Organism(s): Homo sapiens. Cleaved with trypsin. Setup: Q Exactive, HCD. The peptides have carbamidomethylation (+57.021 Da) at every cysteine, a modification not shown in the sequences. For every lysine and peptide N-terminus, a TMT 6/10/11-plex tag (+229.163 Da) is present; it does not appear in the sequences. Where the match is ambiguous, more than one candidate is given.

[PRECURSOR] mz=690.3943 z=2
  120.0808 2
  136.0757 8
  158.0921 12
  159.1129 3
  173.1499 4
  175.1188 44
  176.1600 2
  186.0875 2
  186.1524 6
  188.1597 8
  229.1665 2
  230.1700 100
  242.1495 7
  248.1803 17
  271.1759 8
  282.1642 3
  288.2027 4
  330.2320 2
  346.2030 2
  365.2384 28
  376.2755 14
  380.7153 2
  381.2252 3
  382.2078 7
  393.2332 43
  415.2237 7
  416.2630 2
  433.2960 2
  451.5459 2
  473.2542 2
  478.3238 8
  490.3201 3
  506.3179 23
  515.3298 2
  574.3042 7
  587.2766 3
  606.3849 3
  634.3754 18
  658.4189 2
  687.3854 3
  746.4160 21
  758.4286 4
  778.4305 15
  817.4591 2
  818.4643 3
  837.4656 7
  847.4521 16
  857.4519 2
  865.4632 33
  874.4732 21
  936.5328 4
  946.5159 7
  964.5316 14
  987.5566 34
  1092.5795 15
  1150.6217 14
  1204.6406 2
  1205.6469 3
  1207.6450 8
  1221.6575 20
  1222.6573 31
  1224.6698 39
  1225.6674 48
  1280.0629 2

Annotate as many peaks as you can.
136.0757,imm(Y)
158.0921,y1-NH3
175.1188,y1
186.0875,int QG
230.1700,tag ion
242.1495,int LQ
271.1759,y2-NH3
288.2027,y2
365.2384,a1
393.2332,b1
416.2630,y3
478.3238,a2
506.3179,b2
515.3298,y4
606.3849,a3
634.3754,b3
746.4160,y7
778.4305,b5
837.4656,a6
847.4521,b6-H2O
857.4519,y8-NH3
865.4632,b6
874.4732,y8
936.5328,a7
946.5159,b7-H2O
964.5316,b7
987.5566,y9
1092.5795,b8

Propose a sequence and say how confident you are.
YLQGSSVQLR
Confidence: 0.99

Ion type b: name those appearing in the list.
b1, b2, b3, b5, b6, b7 and b8.

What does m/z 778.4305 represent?
The m/z 778.4305 peak is b5, meaning the first 5 residues (YLQGS), charge 1+.

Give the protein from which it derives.
Vasorin (VASN, Q6EMK4), residues 483 to 492.